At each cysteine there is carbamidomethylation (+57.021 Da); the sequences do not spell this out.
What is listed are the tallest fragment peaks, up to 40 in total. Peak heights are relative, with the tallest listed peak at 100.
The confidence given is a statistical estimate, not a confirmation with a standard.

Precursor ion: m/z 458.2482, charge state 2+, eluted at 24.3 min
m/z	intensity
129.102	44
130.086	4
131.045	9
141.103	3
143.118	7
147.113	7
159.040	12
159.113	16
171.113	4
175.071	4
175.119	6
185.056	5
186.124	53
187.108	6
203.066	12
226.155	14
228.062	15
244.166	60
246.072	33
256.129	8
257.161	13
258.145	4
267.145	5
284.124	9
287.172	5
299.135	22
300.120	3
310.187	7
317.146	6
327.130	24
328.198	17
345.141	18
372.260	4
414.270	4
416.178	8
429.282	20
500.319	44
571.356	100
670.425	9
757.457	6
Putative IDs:
#1 (carb)-DSVAAGKPK (confidence 0.99)
PTMs: carbamylation on the N-terminus | Matched intensity: 86% | Bond coverage: 8 of 8 | Protein: Microtubule-associated protein 1B (MAP1B, P46821) | Taxon: Homo sapiens | Precursor neutral mass: 914.482 Da
Marked peaks:
129.102	44	y1-H2O
130.086	4	y1-NH3
131.045	9	a1
141.103	3	?
143.118	7	int VA-CO
147.113	7	y1
159.040	12	b1
159.113	16	int SV-CO
171.113	4	int VA
175.071	4	?
175.119	6	?
185.056	5	?
186.124	53	int GK
187.108	6	int SV
203.066	12	?
226.155	14	y2-H2O
228.062	15	b2-H2O
244.166	60	y2
246.072	33	b2
256.129	8	?
257.161	13	int AGK
258.145	4	int SVA
267.145	5	?
284.124	9	?
287.172	5	?
299.135	22	?
300.120	3	?
310.187	7	?
317.146	6	a3
327.130	24	b3-H2O
328.198	17	int AAGK
345.141	18	b3
372.260	4	y3
414.270	4	?
416.178	8	b4
429.282	20	y4
500.319	44	y5
571.356	100	y6
670.425	9	y7
757.457	6	y8

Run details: Species: Homo sapiens. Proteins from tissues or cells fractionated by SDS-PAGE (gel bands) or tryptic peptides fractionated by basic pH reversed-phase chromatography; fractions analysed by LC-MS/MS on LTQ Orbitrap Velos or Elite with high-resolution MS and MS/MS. Recorded for this sample: clinical group: histologically normal; time: fetal; material: brain; extract: basic reversed-phase peptide fractionation; method: basic reversed-phase fractionation, LTQ Orbitrap Elite; fraction: 15. The digesting enzyme was trypsin. The fragmentation method was HCD.